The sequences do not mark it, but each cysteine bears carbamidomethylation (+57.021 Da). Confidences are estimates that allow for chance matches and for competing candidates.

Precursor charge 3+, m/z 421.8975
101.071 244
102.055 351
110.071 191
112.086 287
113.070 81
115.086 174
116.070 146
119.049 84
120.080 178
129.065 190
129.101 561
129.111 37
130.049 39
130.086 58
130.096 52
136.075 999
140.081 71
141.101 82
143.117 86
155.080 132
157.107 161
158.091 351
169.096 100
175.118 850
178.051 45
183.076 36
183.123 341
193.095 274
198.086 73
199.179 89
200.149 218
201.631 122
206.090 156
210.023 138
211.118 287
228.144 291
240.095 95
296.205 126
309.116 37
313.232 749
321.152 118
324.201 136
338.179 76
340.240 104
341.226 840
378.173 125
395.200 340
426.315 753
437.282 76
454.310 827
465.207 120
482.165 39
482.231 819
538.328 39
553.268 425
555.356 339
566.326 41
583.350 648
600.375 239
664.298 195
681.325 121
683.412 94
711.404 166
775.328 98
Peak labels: y(1) +R (175.118), y(2) +Y (338.179), y(3) +G (395.200), y(4) +S (482.231), y(5) +A (553.268), y(6) +Q (681.325), b(2) +RA (228.144), b(3) +I (341.226), b(4) +L (454.310), b(5) +E (583.350), b(6) +Q (711.404), y(1)-H2O (157.107), y(1)-NH3 (158.091), y(2)-NH3 (321.152), y(3)-NH3 (378.173), y(4)-NH3 (465.207), y(6)-NH3 (664.298), b(2)-NH3 (211.118), b(3)-NH3 (324.201), b(4)-NH3 (437.282), b(5)-NH3 (566.326), a(1) (129.111), a(2) (200.149), a(3) (313.232), a(4) (426.315), a(5) (555.356), a(6) (683.412), immonium Q (101.071), immonium E (102.055), immonium R-NH3 (112.086), immonium Y (136.075)
Putative IDs:
1) RAILEQASGYR (prob. 99%)
Elemental formula: C54H90N18O17 | Calculated mass: 1262.6731 Da | Share of listed intensity explained: 72% | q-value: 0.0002

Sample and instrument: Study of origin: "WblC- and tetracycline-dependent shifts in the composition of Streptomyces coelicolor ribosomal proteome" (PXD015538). Material from Streptomyces coelicolor A3(2) was analysed. Conditions of this sample: strain: A3(2); material: 70S ribosome fraction; genotype: wild type; treatment: untreated. The protein sample was treated with trypsin for digestion. Mass spectrometer: Q Exactive. Fragmentation method: HCD.